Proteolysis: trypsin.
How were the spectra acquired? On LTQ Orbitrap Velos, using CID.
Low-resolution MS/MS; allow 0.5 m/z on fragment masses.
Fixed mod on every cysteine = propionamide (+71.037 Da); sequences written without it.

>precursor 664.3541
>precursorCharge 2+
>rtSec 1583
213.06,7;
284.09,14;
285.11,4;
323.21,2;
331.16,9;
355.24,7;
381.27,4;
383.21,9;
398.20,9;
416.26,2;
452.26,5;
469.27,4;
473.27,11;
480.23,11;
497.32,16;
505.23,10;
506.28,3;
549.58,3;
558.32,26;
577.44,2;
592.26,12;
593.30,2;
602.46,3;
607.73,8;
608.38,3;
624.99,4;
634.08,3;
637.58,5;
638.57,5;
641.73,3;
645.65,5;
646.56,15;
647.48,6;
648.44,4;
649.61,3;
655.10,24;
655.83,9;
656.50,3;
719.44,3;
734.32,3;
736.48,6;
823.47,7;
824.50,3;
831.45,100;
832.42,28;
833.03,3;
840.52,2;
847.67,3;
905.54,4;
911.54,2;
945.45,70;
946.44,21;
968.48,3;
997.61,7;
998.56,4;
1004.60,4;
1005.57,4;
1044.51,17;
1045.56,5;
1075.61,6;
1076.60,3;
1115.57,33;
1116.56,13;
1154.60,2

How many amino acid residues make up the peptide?
Number of residues: 13.

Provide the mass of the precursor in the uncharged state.
Taking the proton mass 1.00728 off the m/z and then multiplying by 2 gives 1326.694 Da.

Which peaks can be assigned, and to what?
331.16 → y3
505.23 → y4
592.26 → y5
734.32 → y7
831.45 → y8
416.26 → y8^2+
945.45 → y9
473.27 → y9^2+
1044.51 → y10
1115.57 → y11
558.32 → y11^2+
607.73 → y12^2+
213.06 → b2
284.09 → b3
383.21 → b4
497.32 → b5
736.48 → b8
823.47 → b9
997.61 → b10
480.23 → b5-NH3
719.44 → b8-NH3
355.24 → a4
469.27 → a5
655.10 → parent-H2O^2+
506.28 → y4 M+1
593.30 → y5 M+1
824.50 → b9 M+1
832.42 → y8 M+1
946.44 → y9 M+1
998.56 → b10 M+1
1045.56 → y10 M+1
1116.56 → y11 M+1

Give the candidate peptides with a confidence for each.
1. LVAVNPAASCPSK, probability 99%

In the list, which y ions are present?
y3, y4, y5, y7, y8, y9, y10, y11 and y12.

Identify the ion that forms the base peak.
m/z 831.45 represents y8, namely the last 8 residues (PAASCPSK), charge 1+.

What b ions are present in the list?
b2, b3, b4, b5, b8, b9 and b10.